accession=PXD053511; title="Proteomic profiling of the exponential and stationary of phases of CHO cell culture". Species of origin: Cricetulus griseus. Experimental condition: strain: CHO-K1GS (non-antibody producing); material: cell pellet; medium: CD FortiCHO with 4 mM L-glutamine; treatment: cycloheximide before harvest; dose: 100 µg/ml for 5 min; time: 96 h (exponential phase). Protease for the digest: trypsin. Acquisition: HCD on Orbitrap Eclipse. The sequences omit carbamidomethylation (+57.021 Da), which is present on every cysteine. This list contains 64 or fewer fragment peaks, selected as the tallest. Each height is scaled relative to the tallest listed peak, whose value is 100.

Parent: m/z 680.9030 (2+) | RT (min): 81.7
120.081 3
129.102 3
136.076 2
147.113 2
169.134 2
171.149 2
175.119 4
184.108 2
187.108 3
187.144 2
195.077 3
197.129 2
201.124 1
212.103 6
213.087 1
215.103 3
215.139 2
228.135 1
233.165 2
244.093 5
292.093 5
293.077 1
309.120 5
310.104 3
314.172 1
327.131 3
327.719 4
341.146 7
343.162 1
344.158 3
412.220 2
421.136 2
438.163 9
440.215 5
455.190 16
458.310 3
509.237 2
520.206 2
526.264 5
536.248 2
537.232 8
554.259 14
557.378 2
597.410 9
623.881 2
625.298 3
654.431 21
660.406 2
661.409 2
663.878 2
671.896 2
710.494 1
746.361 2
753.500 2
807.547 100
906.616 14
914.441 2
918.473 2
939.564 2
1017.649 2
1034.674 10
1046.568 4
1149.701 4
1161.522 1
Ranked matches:
#1 NPDQVPIPIVLR (99%)
Modified residues: none
Molecular formula: C62H105N17O17
Precursor error: +2.9 ppm
Share of listed intensity explained: 72%
From protein: Rho GTPase-activating protein 1 (Arhgap1, G3GYJ1)
Species: Cricetulus griseus
Observed mass: 1359.791 Da
Order not fixed by the main ion series: P8-L11
Interpreted peaks:
807.547: y7+
455.190: b4+
554.259: b5+
906.616: y8+
1034.674: y9+
597.410: y5+
438.163: b4-NH3+
537.232: b5-NH3+
341.146: int PDQ
212.103: b2+
244.093: int DQ
526.264: a5+
309.120: b3-H2O+
440.215: int PDQV
1149.701: y10+
175.119: y1+
310.104: b3-NH3+
327.131: b3+
195.077: b2-NH3+
623.881: y11++
197.129: int VP
169.134: int VP-CO
184.108: a2+
536.248: b5-H2O+
1017.649: y9-NH3+
671.896: precursor-H2O++
710.494: y6+
213.087: int PD
228.135: int QV
343.162: int DQV
Likely also present: KTFSHELSDFGLESTTGEVPVVAIR [z=4] - y4+ 458.310, y5+ 557.378, y6+ 654.431, y7+ 753.500, y9+ 939.564